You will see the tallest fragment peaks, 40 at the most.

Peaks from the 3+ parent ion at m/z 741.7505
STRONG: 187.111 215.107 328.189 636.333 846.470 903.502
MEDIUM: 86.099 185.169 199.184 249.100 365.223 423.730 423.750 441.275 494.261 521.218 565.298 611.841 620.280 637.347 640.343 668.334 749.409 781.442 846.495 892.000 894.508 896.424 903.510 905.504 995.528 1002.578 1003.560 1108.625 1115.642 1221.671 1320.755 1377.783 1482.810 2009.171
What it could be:
* DVLLSTQHTLLVGPLAAEFAK - near certain
Formula: C102H167N25O30
Precursor error: -0.6 ppm
Share of listed intensity explained: 71%
Backbone bonds with an ion: 14 of 20
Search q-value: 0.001
Source protein: Putative N(4)-(Beta-N-acetylglucosaminyl)-L-asparaginase (MS3_00002003, A0A095AMV1)
Location: 123-143
Observed mass: 2222.230 Da
Ions assigned: 86.10 -> L/I immonium | 187.11 -> a2 | 215.11 -> b2 | 328.19 -> b3 | 365.22 -> y3 | 423.75 -> y8²⁺ | 441.28 -> b4 | 494.26 -> y4 | 565.30 -> y5 | 636.33 -> y6 | 749.41 -> y7 | 846.47 -> y8 | 892.00 -> y17²⁺ | 903.50 -> y9 | 995.53 -> b9 | 1002.58 -> y10 | 1003.56 -> b19²⁺ | 1108.63 -> b10 | 1115.64 -> y11 | 1221.67 -> b11 | 1320.76 -> b12 | 1377.78 -> b13 | 2009.17 -> y19

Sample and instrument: Taxon: Schistosoma haematobium. Proteins were digested with trypsin. The instrument was TripleTOF 5600.